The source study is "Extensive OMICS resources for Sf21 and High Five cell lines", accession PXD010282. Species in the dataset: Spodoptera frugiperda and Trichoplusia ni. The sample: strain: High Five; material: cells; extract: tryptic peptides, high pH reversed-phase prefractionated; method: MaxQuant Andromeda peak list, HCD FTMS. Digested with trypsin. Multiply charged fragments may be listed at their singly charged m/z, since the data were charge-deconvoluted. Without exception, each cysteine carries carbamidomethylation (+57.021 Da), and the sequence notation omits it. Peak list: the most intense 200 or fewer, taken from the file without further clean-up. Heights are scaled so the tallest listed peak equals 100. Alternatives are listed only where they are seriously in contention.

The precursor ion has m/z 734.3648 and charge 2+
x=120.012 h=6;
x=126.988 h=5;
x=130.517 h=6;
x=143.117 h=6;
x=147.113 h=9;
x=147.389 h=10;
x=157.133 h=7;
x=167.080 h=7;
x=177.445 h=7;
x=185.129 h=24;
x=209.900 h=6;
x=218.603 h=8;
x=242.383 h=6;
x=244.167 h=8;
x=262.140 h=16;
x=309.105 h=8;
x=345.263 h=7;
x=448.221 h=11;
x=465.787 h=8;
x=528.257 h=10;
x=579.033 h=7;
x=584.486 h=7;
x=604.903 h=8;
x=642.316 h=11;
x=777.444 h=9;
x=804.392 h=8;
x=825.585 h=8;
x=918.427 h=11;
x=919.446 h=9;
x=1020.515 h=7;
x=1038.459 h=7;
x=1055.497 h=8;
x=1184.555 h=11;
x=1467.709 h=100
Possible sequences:
1. LAVEHNLQDWDK (confidence 99%)
Modifications: none; Molecular formula: C65H98N18O21; Precursor mass error: -0.2 ppm; Bonds covered: 8 of 11; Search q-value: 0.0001; Source protein: snRNA-activating protein complex subunit 4 (LOC113495299, A0A7E5VN82); Residues: 293-304; Taxon: Trichoplusia ni; Precursor neutral mass: 1466.715 Da; Order not shown by the fragments: L1-A2, L7-D9
Identified fragments: 147.113 = y1 +K; 262.140 = y2 +D; 448.221 = y3 +W; 804.392 = y6 +LQD; 918.427 = y7 +N; 1055.497 = y8 +H; 528.257 = y8++; 1184.555 = y9 +E; 642.316 = y10++ +V; 185.129 = b2 +LA; 1020.515 = b9; 1038.459 = y8-NH3; 157.133 = a2